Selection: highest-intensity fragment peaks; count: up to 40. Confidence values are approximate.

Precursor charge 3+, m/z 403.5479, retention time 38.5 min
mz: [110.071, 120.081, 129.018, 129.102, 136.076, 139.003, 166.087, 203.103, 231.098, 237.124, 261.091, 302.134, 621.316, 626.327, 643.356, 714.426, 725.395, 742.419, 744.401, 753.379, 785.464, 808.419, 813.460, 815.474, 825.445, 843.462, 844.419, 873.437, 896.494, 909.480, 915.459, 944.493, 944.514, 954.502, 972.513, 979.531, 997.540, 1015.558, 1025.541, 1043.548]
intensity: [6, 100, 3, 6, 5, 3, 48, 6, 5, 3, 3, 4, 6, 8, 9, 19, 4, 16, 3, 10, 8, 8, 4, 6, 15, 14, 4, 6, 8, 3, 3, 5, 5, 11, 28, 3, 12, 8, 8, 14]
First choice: KTREQVTEAF
Estimated confidence: 99%
Not ruled out: -
Modifications: none; Formula: C52H85N15O18; Calculated mass: 1207.6197 Da; Precursor mass error: +1.8 ppm; Matched intensity: 72%; Cleavages seen: 5 of 9; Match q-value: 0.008; From protein: Inositol-trisphosphate 3-kinase B (ITPKB, P27987); Organism: Homo sapiens; Neutral mass: 1207.622 Da
Assignments:
166.087 → y1
237.124 → y2
643.356 → b5
742.419 → b6
843.462 → b7
972.513 → b8
1043.548 → b9
626.327 → b5-NH3
725.395 → b6-NH3
954.502 → b8-H2O
1025.541 → b9-H2O
714.426 → a6
815.474 → a7
944.514 → a8
1015.558 → a9
203.103 → TE-CO internal
231.098 → TE internal
302.134 → TEA internal
120.081 → F immonium

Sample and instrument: Organism(s): Homo sapiens. The peptides were not produced by a protease digestion step. The measurements were made on Orbitrap Ascend.